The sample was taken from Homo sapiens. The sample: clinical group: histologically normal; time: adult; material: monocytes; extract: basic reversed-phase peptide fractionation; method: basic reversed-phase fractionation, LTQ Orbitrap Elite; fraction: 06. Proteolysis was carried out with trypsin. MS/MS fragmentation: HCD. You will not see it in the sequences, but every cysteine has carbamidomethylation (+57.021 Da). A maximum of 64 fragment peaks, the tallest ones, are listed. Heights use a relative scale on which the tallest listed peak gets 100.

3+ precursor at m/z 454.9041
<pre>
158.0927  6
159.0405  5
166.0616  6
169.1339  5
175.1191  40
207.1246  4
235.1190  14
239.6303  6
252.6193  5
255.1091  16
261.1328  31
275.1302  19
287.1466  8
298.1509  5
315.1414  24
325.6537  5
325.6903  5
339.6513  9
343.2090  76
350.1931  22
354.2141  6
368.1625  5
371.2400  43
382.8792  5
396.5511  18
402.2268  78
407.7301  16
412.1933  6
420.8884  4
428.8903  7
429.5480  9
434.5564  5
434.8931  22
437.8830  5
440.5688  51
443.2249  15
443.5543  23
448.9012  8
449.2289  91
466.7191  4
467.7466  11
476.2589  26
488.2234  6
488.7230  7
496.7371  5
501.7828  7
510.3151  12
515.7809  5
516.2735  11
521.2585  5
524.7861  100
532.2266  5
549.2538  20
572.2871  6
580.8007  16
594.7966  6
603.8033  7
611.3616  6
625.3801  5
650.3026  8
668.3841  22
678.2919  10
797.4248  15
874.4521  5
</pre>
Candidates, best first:
* (+43.01)-DRPHEGTRPVR	99%
Modifications: carbamylation on the N-terminus | Chemical formula: C55H91N23O18 | Precursor mass error: -0.6 ppm | Intensity explained: 72% | Bonds covered: 8 of 10 | Source protein: Coronin-1A (CORO1A, P31146) | Residues: 215-225 | Observed mass: 1361.690 Da
Assigned peaks:
524.7861 → y9(2+)
449.2289 → parent-NH3(3+)
402.2268 → y10(3+)
343.2090 → y6(2+)
371.2400 → y3
175.1191 → y1
476.2589 → y8(2+)
315.1414 → b2
668.3841 → y6-NH3
350.1931 → y9(3+)
549.2538 → b4
275.1302 → b4(2+)
407.7301 → y7(2+)
797.4248 → y7-NH3
235.1190 → int PH
510.3151 → y4-NH3
516.2735 → y9-NH3(2+)
467.7466 → y8-NH3(2+)
678.2919 → b5
339.6513 → b5(2+)
287.1466 → a2
650.3026 → a5
448.9012 → parent-H2O(3+)
488.7230 → b8-NH3(2+) iso1
158.0927 → y1-NH3
594.7966 → b10(2+)
611.3616 → y5-NH3
412.1933 → b3
354.2141 → y3-NH3
488.2234 → b8-NH3(2+)
368.1625 → b6(2+)
515.7809 → y9-H2O(2+)
159.0405 → b1
532.2266 → b4-NH3
496.7371 → b8(2+)
521.2585 → a4
207.1246 → int PH-CO